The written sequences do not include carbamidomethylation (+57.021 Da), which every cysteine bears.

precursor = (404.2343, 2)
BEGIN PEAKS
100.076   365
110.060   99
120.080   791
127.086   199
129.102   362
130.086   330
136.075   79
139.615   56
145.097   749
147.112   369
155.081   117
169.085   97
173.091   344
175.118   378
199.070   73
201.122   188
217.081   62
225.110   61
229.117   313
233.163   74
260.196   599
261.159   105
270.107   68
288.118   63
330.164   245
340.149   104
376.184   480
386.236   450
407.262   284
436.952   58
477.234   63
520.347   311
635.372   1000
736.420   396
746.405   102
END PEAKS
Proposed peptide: ATDLFLK
Estimated probability: 99%
Molecular formula: C38H62N8O11
Calculated monoisotopic mass: 806.4538 Da
Precursor mass error: +0.3 ppm
Matched intensity: 78%
Measured neutral mass: 806.454 Da
Fragment assignments: 120.080 immonium F | 129.102 y1-H2O | 130.086 y1-NH3 | 145.097 a2 | 147.112 y1 | 155.081 b2-H2O | 173.091 b2 | 199.070 int TD-H2O | 201.122 int DL-CO | 217.081 int TD | 229.117 int DL | 233.163 int LF-CO | 260.196 y2 | 261.159 int LF | 270.107 b3-H2O | 288.118 b3 | 330.164 int TDL | 376.184 int DLF | 407.262 y3 | 477.234 int TDLF | 520.347 y4 | 635.372 y5 | 736.420 y6

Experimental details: Proteolysis was carried out with trypsin. Acquisition was done on Q Exactive HF.